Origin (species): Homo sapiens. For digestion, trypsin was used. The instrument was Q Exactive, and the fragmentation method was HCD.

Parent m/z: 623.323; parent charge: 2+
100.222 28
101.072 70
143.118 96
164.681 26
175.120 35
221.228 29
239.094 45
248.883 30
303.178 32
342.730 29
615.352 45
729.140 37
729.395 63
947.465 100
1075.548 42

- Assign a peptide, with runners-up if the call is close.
  GLQSMNQALQR
ID confidence: 99%
Lower-ranked matches: n/a

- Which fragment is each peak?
  101.072 [immonium Q] | 143.118 [a2] | 175.120 [y1] | 303.178 [y2] | 615.352 [y5] | 729.395 [y6] | 947.465 [y8] | 1075.548 [y9]

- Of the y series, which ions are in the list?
  y1, y2, y5, y6, y8 and y9.

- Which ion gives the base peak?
  m/z: 947.465 | Ion: y8 | Description: the last 8 residues (SMNQALQR), charge 1+

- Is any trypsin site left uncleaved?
  None.